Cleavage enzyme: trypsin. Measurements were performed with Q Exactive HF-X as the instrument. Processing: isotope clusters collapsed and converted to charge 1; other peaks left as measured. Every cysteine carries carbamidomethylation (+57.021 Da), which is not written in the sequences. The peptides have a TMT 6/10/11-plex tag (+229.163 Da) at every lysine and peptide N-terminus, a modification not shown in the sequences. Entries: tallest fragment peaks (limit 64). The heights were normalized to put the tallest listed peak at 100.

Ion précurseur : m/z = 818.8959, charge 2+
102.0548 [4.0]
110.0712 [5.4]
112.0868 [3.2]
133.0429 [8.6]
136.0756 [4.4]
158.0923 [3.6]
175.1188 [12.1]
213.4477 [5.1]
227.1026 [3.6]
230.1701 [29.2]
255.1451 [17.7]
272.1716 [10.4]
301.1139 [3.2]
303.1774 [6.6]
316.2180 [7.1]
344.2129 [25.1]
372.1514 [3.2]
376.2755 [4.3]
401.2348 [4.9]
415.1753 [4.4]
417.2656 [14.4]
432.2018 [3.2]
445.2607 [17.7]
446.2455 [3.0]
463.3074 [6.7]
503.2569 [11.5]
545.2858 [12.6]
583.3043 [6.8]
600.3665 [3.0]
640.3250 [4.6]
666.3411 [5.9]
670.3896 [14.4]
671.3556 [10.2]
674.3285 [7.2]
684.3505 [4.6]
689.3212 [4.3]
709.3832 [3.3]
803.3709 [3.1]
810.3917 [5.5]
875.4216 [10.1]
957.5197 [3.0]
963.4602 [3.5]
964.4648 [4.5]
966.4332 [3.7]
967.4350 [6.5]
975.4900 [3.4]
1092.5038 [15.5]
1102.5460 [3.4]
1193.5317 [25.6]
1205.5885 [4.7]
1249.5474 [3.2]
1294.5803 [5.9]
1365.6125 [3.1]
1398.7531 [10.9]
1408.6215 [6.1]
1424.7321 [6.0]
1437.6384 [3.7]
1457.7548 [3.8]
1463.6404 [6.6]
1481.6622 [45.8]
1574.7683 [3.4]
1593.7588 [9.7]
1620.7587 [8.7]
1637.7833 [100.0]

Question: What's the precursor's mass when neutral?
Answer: 1635.777 Da, found by subtracting 1.00728 from the m/z and multiplying the difference by 2.

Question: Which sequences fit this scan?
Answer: NTPEYEELCPR
Est. probability: 99%

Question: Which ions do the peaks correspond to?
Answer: 102.0548 -> E immonium | 112.0868 -> R-NH3 immonium | 133.0429 -> C(cam) immonium | 136.0756 -> Y immonium | 158.0923 -> y1-NH3 | 175.1188 -> y1 | 230.1701 -> cleaved tag | 255.1451 -> y2-NH3 | 272.1716 -> y2 | 316.2180 -> a1 | 344.2129 -> b1 | 415.1753 -> y3-NH3 | 417.2656 -> a2 | 432.2018 -> y3 | 445.2607 -> b2 | 545.2858 -> y4 | 671.3556 -> b4 | 674.3285 -> y5 | 803.3709 -> y6 | 963.4602 -> b6 | 966.4332 -> y7 | 1092.5038 -> b7 | 1205.5885 -> b8 | 1365.6125 -> b9

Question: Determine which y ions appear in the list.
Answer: y1, y2, y3, y4, y5, y6 and y7.

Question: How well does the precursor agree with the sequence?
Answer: Compared with the calculated m/z (818.8956), the error amounts to +0.4 ppm.

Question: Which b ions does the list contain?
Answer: b1, b2, b4, b6, b7, b8 and b9.

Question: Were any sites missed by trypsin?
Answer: None.